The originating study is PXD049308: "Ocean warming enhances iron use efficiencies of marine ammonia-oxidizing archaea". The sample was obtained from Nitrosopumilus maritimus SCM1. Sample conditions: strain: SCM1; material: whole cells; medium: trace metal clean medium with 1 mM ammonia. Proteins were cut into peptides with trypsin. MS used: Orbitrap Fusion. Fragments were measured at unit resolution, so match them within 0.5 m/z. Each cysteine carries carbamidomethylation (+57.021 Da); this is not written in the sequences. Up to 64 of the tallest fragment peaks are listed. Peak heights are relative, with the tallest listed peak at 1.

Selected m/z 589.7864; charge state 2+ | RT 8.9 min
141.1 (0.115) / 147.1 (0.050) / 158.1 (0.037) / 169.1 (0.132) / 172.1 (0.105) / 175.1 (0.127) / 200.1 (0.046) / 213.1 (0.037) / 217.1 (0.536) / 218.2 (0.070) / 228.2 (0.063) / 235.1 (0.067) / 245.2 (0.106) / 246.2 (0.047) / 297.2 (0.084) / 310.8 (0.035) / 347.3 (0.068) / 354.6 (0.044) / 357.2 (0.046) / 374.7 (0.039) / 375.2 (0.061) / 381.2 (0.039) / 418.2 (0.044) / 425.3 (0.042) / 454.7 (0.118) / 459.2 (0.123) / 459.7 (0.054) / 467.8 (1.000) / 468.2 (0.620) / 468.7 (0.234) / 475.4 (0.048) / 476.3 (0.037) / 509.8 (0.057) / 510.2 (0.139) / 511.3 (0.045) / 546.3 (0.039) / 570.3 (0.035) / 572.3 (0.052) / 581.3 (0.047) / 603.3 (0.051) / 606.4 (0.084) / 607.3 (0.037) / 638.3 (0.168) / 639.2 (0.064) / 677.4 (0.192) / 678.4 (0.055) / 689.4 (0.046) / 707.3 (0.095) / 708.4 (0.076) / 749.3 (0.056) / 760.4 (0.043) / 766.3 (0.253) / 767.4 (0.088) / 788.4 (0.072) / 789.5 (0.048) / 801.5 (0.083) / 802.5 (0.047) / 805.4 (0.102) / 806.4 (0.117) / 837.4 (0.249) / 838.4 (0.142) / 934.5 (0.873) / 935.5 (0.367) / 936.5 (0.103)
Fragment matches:
y1-17 158.1
y1 175.1
a2 217.1
b2 245.2
y8^2 467.8
y4 510.2
y4 M+1 511.3
y5 638.3
y5 M+1 639.2
y6-17 749.3
y6 766.3
y6 M+1 767.4
y7 837.4
y7 M+1 838.4
y8 934.5
y8 M+1 935.5
Best candidate: MLPAQQGYDR
Posterior probability: 99%
Modifications: none | Formula: C50H79N15O16S | Monoisotopic mass: 1177.5550 Da | Error: +2.8 ppm | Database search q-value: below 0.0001 | Protein match: Proteasome endopeptidase complex (Nmar_0811, A9A5J6) | Location: 1-10 | Residues whose order the peaks leave open: M1-L2, G7-D9